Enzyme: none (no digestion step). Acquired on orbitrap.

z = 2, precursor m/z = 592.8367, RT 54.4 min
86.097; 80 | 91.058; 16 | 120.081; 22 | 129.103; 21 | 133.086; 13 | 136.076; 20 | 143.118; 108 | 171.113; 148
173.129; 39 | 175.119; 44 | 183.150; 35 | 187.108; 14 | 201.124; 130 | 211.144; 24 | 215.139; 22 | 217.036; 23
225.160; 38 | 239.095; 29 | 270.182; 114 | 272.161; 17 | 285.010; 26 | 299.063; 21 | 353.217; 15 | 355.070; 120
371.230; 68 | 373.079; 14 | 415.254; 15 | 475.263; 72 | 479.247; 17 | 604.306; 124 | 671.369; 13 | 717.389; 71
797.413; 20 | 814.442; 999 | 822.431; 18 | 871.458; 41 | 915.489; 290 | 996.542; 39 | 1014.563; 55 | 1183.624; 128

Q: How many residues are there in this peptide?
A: Its length is 11 residues.

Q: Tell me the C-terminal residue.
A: Arginine, written R.

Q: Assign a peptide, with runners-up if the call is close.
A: {"GIVTPIEAQTR": "99%"}

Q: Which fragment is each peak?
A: 86.10 [imm. L/I], 143.12 [a(2)], 171.11 [b(2)], 173.13 [VT-CO internal], 175.12 [y(1)], 183.15 [PI-CO internal], 201.12 [VT internal], 211.14 [PI internal], 270.18 [b(3)], 353.22 [b(4)-H2O], 371.23 [b(4)], 475.26 [y(4)], 604.31 [y(5)], 717.39 [y(6)], 797.41 [y(7)-NH3], 814.44 [y(7)], 915.49 [y(8)], 996.54 [y(9)-H2O], 1014.56 [y(9)]

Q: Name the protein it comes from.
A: RNA-binding protein 10 (RBM10, P98175), residues 883 to 893.

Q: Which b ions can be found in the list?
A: b2, b3 and b4.

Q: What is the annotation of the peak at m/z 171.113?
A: m/z 171.113 is assigned as b(2), that is, the first 2 residues (GI), charge 1+.